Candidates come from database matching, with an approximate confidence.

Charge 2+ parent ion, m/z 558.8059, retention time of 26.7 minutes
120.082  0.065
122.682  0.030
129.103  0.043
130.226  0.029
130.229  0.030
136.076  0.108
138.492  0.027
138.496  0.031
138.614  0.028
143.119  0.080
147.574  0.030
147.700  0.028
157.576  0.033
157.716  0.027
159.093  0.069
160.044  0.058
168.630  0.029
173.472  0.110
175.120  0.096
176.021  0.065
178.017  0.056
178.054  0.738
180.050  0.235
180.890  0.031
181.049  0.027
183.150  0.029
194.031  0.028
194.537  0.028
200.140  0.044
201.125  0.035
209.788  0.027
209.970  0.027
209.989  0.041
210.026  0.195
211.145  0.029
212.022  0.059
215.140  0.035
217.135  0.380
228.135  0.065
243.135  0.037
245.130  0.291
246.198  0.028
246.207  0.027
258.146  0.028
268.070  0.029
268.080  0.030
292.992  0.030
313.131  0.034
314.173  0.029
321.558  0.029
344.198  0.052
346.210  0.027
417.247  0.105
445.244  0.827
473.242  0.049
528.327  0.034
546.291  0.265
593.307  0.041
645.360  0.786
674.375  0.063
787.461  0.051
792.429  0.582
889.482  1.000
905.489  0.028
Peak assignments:
- y1 +R, 175.120
- y3 +IE, 417.247
- y4 +E, 546.291
- y5 +V, 645.360
- y6 +F, 792.429
- y7 +P, 889.482
- y7²⁺, 445.244
- b3 +GGI, 228.135
- a3, 200.140
- IP-CO internal, 183.150
- IP internal, 211.145
- EI-CO internal, 215.140
- PF-CO internal, 217.135
- EI internal, 243.135
- PF internal, 245.130
- PFV internal, 344.198
- PFVE internal, 473.242
- immonium F, 120.082
Rank 1: GGIPFVEIER
Assignment confidence: 0.99
Formula: C51H81N13O15 | Calculated monoisotopic mass: 1115.5975 Da | Share of listed intensity explained: 62% | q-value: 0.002 | Organism: Kuenenia stuttgartiensis | Measured neutral mass: 1115.597 Da | Residues the ladder does not order: G1-I3, I8-E9

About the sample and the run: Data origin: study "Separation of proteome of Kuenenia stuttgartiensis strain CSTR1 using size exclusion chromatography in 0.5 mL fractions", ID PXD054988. Taxonomy: Candidatus Kuenenia stuttgartensis. Peptides were produced with trypsin as the protease. Run on Orbitrap Fusion, fragmented with HCD.